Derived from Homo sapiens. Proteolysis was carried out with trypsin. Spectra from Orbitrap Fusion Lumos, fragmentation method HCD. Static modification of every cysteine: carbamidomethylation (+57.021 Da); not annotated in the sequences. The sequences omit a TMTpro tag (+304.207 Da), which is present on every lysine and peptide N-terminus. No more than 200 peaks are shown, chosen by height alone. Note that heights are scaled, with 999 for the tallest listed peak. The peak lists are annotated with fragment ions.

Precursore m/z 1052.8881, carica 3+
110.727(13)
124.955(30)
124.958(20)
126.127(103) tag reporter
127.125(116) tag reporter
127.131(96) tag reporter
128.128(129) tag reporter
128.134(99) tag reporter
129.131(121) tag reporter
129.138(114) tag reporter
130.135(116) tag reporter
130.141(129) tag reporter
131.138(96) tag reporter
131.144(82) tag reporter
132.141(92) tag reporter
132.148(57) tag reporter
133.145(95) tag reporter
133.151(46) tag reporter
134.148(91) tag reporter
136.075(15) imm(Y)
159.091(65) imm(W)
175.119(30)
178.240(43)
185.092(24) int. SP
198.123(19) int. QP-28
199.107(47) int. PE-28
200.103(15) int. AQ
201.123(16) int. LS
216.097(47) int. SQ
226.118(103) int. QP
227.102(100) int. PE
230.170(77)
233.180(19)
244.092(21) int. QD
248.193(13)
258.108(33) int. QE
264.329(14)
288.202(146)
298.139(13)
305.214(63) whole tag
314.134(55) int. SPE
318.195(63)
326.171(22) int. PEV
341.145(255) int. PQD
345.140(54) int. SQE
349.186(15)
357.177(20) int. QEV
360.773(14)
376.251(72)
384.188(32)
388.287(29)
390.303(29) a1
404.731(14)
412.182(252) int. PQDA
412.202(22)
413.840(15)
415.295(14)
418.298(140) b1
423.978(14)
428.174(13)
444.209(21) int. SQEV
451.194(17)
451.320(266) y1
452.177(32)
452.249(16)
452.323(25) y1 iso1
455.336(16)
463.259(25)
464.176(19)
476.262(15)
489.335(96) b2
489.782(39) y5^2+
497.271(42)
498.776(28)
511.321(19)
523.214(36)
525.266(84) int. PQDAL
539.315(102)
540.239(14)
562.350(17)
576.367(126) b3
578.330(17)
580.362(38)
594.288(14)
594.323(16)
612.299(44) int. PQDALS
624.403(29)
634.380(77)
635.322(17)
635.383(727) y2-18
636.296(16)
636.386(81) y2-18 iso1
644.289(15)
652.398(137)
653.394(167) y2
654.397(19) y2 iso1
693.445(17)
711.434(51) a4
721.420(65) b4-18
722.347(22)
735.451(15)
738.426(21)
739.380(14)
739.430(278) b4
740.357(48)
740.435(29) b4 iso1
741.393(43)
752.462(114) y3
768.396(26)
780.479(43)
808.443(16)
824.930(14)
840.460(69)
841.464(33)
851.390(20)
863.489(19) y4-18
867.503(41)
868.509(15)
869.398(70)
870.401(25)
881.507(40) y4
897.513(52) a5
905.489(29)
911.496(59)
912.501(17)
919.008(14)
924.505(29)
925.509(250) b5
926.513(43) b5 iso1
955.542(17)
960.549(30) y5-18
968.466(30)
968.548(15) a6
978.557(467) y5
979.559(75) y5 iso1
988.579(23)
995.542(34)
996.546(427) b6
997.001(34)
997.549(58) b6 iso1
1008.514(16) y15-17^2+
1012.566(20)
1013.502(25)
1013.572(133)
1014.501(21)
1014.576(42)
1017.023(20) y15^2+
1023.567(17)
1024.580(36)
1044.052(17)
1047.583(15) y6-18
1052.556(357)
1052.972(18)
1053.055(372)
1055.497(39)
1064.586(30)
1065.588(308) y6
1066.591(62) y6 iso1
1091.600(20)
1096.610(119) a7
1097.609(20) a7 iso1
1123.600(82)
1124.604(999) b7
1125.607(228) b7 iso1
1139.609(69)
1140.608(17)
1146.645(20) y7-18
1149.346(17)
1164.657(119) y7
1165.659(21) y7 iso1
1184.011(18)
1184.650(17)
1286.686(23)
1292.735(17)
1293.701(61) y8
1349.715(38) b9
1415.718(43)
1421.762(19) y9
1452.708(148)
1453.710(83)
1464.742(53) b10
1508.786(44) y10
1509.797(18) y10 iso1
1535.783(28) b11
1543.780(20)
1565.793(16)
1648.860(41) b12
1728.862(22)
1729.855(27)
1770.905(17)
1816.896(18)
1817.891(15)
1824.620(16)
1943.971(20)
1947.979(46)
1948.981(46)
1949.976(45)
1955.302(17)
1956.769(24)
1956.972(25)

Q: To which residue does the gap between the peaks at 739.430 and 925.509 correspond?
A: The distance between the peaks is 186.079, which fits the residue mass of tryptophan (W), 186.079.

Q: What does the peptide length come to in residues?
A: Number of residues: 22.

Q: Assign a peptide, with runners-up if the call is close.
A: LASYWAQPQDALSQEVSPEVW[+15.9949]K [90%]

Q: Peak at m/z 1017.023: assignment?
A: m/z 1017.023 is due to y15^2+, that is, the last 15 residues (PQDALSQEVSPEVWK), charge 2+.

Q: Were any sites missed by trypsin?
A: No missed sites.